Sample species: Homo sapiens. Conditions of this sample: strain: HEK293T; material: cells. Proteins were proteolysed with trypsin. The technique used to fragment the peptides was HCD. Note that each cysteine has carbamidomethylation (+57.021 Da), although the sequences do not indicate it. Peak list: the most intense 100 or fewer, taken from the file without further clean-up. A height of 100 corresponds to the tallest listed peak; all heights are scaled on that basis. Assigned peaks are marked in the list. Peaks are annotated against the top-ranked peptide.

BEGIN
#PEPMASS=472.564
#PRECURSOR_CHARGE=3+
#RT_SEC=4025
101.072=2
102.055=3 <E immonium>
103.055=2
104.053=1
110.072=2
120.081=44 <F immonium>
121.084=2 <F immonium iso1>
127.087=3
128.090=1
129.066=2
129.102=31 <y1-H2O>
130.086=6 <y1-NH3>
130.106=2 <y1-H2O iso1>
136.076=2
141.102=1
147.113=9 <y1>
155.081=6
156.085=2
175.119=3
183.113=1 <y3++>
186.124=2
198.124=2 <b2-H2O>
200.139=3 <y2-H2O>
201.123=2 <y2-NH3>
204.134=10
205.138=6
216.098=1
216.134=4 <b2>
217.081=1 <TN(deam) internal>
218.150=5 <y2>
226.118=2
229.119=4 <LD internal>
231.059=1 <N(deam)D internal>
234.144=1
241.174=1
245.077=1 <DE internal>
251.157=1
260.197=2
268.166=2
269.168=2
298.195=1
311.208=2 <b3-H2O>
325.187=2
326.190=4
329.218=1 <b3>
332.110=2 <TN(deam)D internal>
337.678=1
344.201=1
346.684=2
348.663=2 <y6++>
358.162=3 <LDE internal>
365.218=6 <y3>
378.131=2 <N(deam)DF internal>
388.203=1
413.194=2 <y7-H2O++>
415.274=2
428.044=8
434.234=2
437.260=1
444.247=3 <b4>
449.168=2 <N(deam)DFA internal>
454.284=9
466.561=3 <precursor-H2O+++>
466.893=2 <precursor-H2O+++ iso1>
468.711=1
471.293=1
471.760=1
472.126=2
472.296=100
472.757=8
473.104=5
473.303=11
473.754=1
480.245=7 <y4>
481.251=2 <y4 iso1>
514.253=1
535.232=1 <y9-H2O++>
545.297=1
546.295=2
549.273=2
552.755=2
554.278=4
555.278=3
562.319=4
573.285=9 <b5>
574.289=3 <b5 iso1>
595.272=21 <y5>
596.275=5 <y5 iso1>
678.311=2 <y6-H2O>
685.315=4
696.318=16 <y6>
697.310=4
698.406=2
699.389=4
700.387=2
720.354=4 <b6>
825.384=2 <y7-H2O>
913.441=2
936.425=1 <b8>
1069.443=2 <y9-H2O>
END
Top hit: SKLDEFTN(deam)DFAK [0.99]
Chemical formula: C63H94N14O23
Explained intensity: 46%
Protein match: E3 ubiquitin-protein ligase RBBP6 (RBBP6, Q7Z6E9)
Residues: 656-667
Organism: Homo sapiens
Measured neutral mass: 1414.670 Da
Residues the ladder does not order: S1-K2